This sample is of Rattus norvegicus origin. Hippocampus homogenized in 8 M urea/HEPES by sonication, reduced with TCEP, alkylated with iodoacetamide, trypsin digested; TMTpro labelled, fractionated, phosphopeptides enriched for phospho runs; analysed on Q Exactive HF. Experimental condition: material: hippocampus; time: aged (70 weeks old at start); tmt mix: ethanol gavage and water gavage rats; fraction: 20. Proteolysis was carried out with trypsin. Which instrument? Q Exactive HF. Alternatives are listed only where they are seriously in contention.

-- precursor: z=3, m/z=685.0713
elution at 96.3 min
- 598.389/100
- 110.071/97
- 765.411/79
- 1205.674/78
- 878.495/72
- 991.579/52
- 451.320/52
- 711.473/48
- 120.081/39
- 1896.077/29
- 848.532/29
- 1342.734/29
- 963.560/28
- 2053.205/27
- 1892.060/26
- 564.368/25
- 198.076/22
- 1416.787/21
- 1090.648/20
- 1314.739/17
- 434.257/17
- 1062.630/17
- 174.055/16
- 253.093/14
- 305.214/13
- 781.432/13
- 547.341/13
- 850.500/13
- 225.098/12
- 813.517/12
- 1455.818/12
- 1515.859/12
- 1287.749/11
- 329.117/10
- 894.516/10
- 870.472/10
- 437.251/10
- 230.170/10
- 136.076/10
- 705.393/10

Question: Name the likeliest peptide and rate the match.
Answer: [+304.2071]-EIW[+31.9898]LLVDHLFK[+304.2071] 90%

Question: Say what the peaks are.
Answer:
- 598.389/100 [y2]
- 110.071/97 [imm(H)]
- 765.411/79 [b3]
- 1205.674/78 [b7]
- 878.495/72 [b4]
- 991.579/52 [b5]
- 451.320/52 [y1]
- 711.473/48 [y3]
- 120.081/39 [imm(F)]
- 1896.077/29 [?]
- 848.532/29 [y4]
- 1342.734/29 [b8]
- 963.560/28 [y5]
- 2053.205/27 [parent]
- 1892.060/26 [?]
- 564.368/25 [?]
- 198.076/22 [?]
- 1416.787/21 [?]
- 1090.648/20 [b6]
- 1314.739/17 [a8]
- 434.257/17 [b1]
- 1062.630/17 [y6]
- 174.055/16 [?]
- 253.093/14 [DH internal]
- 305.214/13 [tag ion]
- 781.432/13 [?]
- 547.341/13 [b2]
- 850.500/13 [a4]
- 225.098/12 [DH-CO internal]
- 813.517/12 [?]
- 1455.818/12 [b9]
- 1515.859/12 [?]
- 1287.749/11 [?]
- 329.117/10 [?]
- 894.516/10 [?]
- 870.472/10 [?]
- 437.251/10 [?]
- 230.170/10 [?]
- 136.076/10 [?]
- 705.393/10 [?]

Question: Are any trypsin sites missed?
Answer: No.